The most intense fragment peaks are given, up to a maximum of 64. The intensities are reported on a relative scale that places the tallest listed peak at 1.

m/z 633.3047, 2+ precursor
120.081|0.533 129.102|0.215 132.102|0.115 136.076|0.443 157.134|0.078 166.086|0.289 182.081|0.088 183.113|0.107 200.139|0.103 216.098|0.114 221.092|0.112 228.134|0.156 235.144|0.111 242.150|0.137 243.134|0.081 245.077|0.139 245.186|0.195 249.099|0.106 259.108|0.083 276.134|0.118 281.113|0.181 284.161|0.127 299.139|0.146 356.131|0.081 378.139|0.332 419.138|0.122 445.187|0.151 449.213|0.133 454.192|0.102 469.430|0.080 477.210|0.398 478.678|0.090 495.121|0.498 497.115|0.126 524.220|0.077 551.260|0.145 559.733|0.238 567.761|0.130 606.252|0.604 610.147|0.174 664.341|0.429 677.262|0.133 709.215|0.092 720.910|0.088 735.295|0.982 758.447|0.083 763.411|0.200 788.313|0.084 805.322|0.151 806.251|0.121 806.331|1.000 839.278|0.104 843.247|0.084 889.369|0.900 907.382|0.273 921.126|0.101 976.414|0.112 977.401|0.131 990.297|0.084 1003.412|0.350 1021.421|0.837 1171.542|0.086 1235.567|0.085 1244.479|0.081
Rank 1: [-17.0265]-QHEVEEATNIL
Confidence: high, 99%
Competing matches: none in contention
PTMs: cyclisation to pyroglutamate on the N-terminus
Formula: C54H84N14O21
Precursor mass error: +1.0 ppm
Intensity explained: 50%
From protein: Arf-GAP with coiled-coil, ANK repeat and PH domain-containing protein 2 (ACAP2, Q15057)
Location: 149-159
Identified fragments: 132.102 = y1; 200.139 = NI-CO internal; 216.098 = TN internal; 228.134 = NI internal; 245.186 = y2; 249.099 = b2; 378.139 = b3; 445.187 = b8-H2O++; 449.213 = a4; 454.192 = b8++; 477.210 = b4; 567.761 = b10++; 606.252 = b5; 735.295 = b6; 806.331 = b7; 889.369 = b8-H2O; 907.382 = b8; 1003.412 = b9-H2O; 1021.421 = b9

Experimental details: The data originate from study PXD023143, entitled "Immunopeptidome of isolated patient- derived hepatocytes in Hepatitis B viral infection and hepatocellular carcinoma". Sampled organism(s): Homo sapiens. Sample details: extract: HLA-I bound peptides (immunoprecipitation). Digestion protocol: none (no protease). The spectra come from Orbitrap Fusion Lumos, and fragmentation was by HCD.